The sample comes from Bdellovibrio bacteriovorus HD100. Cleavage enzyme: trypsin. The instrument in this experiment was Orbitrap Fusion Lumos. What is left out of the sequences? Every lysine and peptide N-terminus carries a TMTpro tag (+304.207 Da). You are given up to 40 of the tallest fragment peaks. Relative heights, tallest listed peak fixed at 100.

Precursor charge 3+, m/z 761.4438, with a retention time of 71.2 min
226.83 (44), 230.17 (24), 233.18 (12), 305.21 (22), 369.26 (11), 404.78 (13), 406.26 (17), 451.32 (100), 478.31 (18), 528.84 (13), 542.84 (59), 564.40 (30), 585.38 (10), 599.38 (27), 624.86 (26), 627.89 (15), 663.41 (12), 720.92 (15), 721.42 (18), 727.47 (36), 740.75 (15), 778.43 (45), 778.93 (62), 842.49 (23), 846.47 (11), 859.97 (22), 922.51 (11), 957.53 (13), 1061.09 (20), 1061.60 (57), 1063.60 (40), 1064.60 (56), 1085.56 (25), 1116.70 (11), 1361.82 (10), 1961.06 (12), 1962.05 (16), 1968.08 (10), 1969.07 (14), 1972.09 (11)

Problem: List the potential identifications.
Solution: KAFEIGADDYIK
Estimated confidence: firm
Close rivals: n/a

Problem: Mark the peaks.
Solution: 451.32 [y1+] | 564.40 [y2+] | 727.47 [y3+] | 842.49 [y4+] | 957.53 [y5+] | 369.26 [b1++] | 404.78 [b2++] | 478.31 [b3++] | 542.84 [b4++] | 599.38 [b5++] | 627.89 [b6++] | 663.41 [b7++] | 720.92 [b8++] | 778.43 [b9++] | 859.97 [b10++] | 305.21 [cleaved tag] | 721.42 [b8++ 13C] | 778.93 [b9++ 13C]